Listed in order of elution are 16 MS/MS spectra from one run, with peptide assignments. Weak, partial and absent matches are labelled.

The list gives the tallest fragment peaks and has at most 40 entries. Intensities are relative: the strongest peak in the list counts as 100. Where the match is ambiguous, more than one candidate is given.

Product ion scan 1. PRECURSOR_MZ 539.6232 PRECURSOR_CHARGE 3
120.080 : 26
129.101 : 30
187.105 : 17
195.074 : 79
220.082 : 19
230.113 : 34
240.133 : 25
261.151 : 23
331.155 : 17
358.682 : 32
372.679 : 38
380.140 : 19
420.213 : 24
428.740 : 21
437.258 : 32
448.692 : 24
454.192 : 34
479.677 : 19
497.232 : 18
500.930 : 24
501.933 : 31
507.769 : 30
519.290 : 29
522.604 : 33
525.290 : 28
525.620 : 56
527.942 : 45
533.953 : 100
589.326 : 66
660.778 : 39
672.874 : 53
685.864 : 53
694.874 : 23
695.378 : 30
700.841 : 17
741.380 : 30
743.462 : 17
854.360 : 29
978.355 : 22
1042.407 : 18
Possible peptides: no confident match

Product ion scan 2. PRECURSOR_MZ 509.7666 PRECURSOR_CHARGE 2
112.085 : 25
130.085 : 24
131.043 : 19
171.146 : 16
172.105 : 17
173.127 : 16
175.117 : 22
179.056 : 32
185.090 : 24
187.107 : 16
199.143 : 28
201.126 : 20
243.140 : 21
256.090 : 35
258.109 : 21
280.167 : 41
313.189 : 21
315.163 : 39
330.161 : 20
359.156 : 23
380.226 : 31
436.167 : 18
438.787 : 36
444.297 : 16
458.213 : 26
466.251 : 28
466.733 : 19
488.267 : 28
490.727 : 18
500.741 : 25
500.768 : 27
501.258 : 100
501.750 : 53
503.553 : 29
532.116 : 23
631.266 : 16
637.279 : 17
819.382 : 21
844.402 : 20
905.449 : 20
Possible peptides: {"[Carbamyl]-SEVTDLRR": 0.60}
Annotation: 175.12 y1 | 444.30 y3 | 280.17 y4 2+ | 380.23 y6 2+ | 131.04 b1 | 359.16 b3 | 844.40 b7 | 500.77 p-H2O 2+ | 501.26 p-NH3 2+ | 330.16 internal-EVT | 112.09 immonium R-NH3

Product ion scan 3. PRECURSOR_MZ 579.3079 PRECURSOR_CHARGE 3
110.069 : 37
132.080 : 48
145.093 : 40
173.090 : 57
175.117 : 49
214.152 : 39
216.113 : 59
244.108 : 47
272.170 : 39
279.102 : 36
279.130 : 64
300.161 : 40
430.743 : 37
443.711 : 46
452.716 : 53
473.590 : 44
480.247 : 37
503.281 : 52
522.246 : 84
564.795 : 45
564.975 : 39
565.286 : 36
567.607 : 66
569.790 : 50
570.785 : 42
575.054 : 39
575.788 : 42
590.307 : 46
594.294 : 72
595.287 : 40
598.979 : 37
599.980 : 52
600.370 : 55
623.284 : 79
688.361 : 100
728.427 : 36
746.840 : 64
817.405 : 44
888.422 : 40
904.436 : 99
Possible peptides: {"HTLNQIDSVK[Carbamyl]VWPR": 0.25}
Annotation: 175.12 y1 | 272.17 y2 | 728.43 y5 | 594.29 b5 | 590.31 b10 2+ | 110.07 immonium H

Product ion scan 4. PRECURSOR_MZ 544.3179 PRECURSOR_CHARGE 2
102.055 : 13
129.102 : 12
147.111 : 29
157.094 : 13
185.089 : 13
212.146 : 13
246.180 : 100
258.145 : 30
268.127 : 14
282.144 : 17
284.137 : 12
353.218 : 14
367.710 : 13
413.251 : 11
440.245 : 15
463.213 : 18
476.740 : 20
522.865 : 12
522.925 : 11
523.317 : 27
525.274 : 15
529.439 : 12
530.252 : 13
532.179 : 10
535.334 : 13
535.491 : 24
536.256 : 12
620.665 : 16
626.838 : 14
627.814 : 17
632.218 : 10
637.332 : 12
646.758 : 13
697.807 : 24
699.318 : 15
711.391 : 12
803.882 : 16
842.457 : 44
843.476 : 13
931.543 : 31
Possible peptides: {"[Carbamyl]-LTLDKLDVK": 0.85}
Molecular formula: C48H86N12O16
Theoretical neutral mass: 1086.6285 Da
Bonds covered: 4 of 8
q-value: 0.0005
Annotation: 147.11 y1 | 246.18 y2 | 931.54 y8 | 157.09 b1 | 258.15 b2 | 842.46 b7 | 353.22 b3-H2O | 129.10 a1

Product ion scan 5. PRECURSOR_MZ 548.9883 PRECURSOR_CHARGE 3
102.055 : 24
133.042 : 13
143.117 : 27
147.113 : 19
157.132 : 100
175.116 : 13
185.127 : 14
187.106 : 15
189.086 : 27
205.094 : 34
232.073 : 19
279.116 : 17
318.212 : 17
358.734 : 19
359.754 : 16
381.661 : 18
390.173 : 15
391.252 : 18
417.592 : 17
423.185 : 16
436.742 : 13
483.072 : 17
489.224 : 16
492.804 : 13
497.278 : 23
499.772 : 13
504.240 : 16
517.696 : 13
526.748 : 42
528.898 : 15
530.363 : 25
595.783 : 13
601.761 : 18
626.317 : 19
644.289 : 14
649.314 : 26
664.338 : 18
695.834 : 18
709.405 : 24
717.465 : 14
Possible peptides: {"AISESGVALTSVLVKK[Carbamyl]": 0.25, "AISESGVALTSVLVK[Carbamyl]K": 0.15}
Same sequence; the site is what is uncertain.
Annotation for the leading candidate: 318.21 y2 | 530.36 y4 | 358.73 y6 2+ | 185.13 b2 | 492.80 y9-NH3 2+ | 626.32 b7-H2O | 157.13 a2 | 102.06 immonium E

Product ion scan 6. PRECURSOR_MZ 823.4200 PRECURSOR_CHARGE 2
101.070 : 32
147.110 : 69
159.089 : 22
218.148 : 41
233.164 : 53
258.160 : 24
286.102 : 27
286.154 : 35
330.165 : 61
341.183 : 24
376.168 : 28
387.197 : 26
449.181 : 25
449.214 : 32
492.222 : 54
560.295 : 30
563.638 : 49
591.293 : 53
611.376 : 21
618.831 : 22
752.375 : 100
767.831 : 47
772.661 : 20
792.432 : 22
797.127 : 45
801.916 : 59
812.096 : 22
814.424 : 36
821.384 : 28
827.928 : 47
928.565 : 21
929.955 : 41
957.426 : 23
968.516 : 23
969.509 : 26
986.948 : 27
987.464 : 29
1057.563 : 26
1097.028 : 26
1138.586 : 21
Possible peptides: {"[Carbamyl]-VWYVSNIDGTHIAK": 0.40}
Annotation: 147.11 y1 | 218.15 y2 | 968.52 y9 | 752.38 y13 2+ | 492.22 b3 | 591.29 b4 | 814.42 p-H2O 2+ | 449.21 internal-WYV | 159.09 immonium W

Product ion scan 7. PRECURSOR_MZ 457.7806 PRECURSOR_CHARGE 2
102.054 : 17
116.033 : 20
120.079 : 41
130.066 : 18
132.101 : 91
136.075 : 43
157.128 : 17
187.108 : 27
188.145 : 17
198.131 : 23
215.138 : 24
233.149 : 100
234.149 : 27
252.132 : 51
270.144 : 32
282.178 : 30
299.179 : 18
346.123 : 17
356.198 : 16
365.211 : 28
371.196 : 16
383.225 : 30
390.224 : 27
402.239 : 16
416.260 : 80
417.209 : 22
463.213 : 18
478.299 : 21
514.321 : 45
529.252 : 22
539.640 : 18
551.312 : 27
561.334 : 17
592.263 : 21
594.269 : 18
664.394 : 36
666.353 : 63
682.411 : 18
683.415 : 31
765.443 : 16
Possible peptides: {"VSTLPAITL": 0.99}
Molecular formula: C42H75N9O13
Theoretical neutral mass: 913.5484 Da
Bonds covered: 4 of 8
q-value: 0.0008
Cleavage: one end was not made by the enzyme
Annotation: 132.10 y1 | 233.15 y2 | 514.32 y5 | 187.11 b2 | 682.41 b7 | 215.14 y2-H2O | 270.14 b3-H2O | 383.23 b4-H2O | 551.31 b6-H2O | 664.39 b7-H2O | 765.44 b8-H2O | 282.18 internal-LPA

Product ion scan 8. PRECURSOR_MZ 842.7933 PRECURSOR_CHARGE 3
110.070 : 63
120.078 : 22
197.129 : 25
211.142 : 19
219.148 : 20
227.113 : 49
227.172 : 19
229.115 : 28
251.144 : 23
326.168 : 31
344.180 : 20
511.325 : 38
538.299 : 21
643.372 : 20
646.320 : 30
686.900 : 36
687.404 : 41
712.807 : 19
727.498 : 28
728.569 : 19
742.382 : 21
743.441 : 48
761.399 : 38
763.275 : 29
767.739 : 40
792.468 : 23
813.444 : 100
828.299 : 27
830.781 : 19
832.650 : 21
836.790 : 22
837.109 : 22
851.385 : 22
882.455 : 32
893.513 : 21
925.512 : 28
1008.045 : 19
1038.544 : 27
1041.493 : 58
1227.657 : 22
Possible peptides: {"LLSHSLLVTLASHLPSDFTPAVHA": 0.90}
Molecular formula: C116H184N30O33
Theoretical neutral mass: 2525.3642 Da
Bonds covered: 8 of 23
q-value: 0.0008
Cleavage: one end was not made by the enzyme
Annotation: 227.11 y2 | 742.38 y7 | 1041.49 y10 | 646.32 y12 2+ | 1038.54 y20 2+ | 227.17 b2 | 538.30 b5 | 686.90 b13 2+ | 743.44 b14 2+ | 1008.05 b19-H2O 2+ | 836.79 p-H2O 3+ | 837.11 p-NH3 3+ | 110.07 immonium H | 120.08 immonium F | 687.40 b13 2+ M+1

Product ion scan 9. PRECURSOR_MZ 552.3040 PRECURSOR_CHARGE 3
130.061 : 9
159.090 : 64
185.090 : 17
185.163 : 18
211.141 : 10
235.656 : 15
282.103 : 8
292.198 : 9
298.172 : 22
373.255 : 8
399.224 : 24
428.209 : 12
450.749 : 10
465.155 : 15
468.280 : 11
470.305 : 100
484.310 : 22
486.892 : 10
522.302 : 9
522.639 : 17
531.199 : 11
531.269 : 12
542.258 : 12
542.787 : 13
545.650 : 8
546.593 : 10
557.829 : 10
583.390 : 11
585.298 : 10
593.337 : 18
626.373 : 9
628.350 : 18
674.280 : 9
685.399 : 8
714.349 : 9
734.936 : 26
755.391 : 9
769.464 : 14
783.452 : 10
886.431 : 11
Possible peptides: {"VLDAIDQMWLPVVR": 0.90}
Molecular formula: C76H123N19O20S
Theoretical neutral mass: 1653.8912 Da
Bonds covered: 6 of 13
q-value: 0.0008
Cleavage: one end was not made by the enzyme
Annotation: 373.26 y3 | 470.31 y4 | 235.66 y4 2+ | 583.39 y5 | 292.20 y5 2+ | 769.46 y6 | 399.22 b4 | 755.39 b7 | 886.43 b8 | 185.16 a2 | 211.14 internal-LP | 428.21 internal-AIDQ | 159.09 immonium W

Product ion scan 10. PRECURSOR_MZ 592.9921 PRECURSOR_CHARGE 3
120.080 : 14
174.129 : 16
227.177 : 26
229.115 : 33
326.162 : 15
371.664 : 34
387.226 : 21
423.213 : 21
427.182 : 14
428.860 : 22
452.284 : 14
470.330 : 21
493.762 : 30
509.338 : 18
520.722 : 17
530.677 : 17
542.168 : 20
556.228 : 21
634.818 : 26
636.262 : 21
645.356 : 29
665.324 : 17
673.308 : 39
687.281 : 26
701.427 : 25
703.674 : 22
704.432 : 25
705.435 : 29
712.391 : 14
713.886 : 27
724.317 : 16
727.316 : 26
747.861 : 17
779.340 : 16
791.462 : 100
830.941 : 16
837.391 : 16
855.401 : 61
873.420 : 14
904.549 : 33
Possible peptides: {"VEELDSSLISSFPLLK": 0.90}
Molecular formula: C81H133N17O27
Theoretical neutral mass: 1775.9557 Da
Bonds covered: 6 of 15
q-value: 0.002
Cleavage: one end was not made by the enzyme
Annotation: 470.33 y4 | 704.43 y6 | 791.46 y7 | 904.55 y8 | 229.12 b2 | 673.31 b6 | 873.42 b8 | 387.23 y7-H2O 2+ | 645.36 y12-NH3 2+ | 830.94 y15-NH3 2+ | 855.40 b8-H2O | 227.18 internal-LI | 120.08 immonium F

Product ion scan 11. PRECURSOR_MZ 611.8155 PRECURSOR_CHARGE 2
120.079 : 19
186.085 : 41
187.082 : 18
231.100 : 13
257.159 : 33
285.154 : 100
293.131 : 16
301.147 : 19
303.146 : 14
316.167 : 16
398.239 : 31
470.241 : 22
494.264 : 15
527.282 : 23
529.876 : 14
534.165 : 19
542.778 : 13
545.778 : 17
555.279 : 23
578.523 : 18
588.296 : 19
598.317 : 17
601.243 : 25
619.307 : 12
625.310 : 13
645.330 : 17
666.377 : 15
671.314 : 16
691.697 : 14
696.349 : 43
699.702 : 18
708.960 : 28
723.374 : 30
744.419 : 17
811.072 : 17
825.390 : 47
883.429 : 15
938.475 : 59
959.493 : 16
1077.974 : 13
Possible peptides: {"[Carbamyl]-AAVLEAMTAFR": 0.90}
Molecular formula: C53H87N15O16S
Theoretical neutral mass: 1221.6176 Da
Bonds covered: 6 of 10
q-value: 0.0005
Annotation: 494.26 y4 | 625.31 y5 | 696.35 y6 | 825.39 y7 | 938.48 y8 | 186.09 b2 | 285.15 b3 | 398.24 b4 | 527.28 b5 | 598.32 b6 | 883.43 b9-H2O | 257.16 a3 | 120.08 immonium F

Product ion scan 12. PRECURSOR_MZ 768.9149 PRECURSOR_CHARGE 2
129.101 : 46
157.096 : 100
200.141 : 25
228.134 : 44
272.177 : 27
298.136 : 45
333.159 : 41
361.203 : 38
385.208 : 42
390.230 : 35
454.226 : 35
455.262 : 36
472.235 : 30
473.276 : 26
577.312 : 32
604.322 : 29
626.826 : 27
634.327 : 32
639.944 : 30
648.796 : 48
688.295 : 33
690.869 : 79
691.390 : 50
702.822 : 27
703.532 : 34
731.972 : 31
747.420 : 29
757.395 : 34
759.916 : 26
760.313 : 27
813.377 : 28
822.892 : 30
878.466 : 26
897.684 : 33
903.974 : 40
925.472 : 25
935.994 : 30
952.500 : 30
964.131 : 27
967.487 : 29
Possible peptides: {"[Carbamyl]-IIDSLFNTVTDKK": 0.90}
Molecular formula: C68H113N17O23
Theoretical neutral mass: 1535.8195 Da
Bonds covered: 7 of 12
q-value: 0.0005
Annotation: 390.23 y3 | 691.39 y6 | 952.50 y8 | 634.33 y11 2+ | 690.87 y12 2+ | 157.10 b1 | 385.21 b3 | 472.24 b4 | 473.28 y4-H2O | 454.23 b4-H2O | 129.10 a1 | 759.92 p-H2O 2+

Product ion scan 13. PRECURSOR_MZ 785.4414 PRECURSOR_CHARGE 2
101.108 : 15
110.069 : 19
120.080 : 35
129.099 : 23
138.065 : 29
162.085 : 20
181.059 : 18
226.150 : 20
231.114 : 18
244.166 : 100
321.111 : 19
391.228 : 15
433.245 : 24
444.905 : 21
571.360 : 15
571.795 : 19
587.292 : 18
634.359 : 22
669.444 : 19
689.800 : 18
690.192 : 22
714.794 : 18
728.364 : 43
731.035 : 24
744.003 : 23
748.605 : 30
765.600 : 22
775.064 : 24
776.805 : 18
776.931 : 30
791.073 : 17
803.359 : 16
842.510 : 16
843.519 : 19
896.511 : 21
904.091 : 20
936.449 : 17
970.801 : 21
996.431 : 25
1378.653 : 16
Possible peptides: {"[Carbamyl]-LFSSHLPIQLFPK": 0.30}
Annotation: 244.17 y2 | 391.23 y3 | 842.51 y7 | 728.36 b6 | 776.93 p-NH3 2+ | 101.11 immonium K | 110.07 immonium H | 120.08 immonium F

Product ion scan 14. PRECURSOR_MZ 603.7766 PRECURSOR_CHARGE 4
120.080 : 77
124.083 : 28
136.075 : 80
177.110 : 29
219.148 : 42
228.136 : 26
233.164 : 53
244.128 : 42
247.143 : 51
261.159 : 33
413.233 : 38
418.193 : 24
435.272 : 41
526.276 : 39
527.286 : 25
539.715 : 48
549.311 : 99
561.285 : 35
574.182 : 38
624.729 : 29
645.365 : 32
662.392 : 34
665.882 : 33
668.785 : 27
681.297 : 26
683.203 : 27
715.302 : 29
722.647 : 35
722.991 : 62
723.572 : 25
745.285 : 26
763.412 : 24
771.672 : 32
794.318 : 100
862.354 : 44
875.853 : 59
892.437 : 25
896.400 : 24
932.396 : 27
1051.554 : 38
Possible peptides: {"VFIMDSC[Carbamidomethyl]DELIPEYLNFIR, carrying a calcium ion in place of two protons (+37.947 Da) at an undetermined site": 0.40}
Annotation: 435.27 y3 | 549.31 y4 | 662.39 y5 | 413.23 y6 2+ | 1051.55 y8 | 526.28 y8 2+ | 247.14 b2 | 645.37 y5-NH3 | 219.15 a2 | 120.08 immonium F | 136.08 immonium Y

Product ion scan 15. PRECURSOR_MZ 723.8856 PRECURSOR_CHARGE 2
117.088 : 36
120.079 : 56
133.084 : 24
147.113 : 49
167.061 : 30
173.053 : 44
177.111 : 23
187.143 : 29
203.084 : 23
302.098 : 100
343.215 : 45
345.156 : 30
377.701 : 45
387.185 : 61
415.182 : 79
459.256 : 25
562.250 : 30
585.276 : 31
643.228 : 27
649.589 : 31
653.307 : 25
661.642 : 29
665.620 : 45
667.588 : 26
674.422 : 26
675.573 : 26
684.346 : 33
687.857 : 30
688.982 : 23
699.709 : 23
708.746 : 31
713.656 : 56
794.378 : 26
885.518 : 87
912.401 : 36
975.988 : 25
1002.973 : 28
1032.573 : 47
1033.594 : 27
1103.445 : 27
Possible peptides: {"[Carbamyl]-EEIFGPVMQILK": 0.40}
Annotation: 147.11 y1 | 885.52 y8 | 173.05 b1 | 302.10 b2 | 415.18 b3 | 562.25 b4 | 387.19 a3 | 120.08 immonium F

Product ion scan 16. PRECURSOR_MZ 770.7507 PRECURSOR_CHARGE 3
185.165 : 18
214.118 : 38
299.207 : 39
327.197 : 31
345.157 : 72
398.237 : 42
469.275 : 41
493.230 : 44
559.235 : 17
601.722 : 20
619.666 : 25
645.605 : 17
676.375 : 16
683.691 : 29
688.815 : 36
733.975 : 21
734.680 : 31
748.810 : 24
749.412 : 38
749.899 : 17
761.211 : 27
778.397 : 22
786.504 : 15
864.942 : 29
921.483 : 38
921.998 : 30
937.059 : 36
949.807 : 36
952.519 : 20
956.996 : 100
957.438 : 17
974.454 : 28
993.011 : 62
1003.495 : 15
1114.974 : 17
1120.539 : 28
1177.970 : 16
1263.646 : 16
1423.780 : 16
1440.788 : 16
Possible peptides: {"[Carbamyl]-GLIAAIC[Carbamidomethyl]AGPTALLAHEIGFGSK": 0.40}
Annotation: 1440.79 y14 | 749.41 y15 2+ | 864.94 y17 2+ | 921.48 y18 2+ | 957.00 y19 2+ | 214.12 b2 | 327.20 b3 | 398.24 b4 | 469.28 b5 | 1423.78 y14-NH3 | 299.21 a3 | 345.16 internal-AIC[Carbamidomethyl]

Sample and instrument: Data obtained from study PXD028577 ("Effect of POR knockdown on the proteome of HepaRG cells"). The sample was sourced from Homo sapiens. Proteomic effects of CRISPR/Cas9-mediated POR knockdown in the human hepatic cell line HepaRG were studied. Two independent POR knockdown lines were compared with a vector control line using label-free LC-MS/MS, with three biological replicates each. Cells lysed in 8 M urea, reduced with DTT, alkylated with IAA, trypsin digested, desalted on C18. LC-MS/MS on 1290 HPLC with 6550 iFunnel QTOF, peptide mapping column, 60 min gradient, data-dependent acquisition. Sample conditions: strain: HepaRG; material: differentiated HepaRG cells. Protein cleavage by trypsin. Analysis was carried out on 6550 iFunnel Q-TOF LC/MS.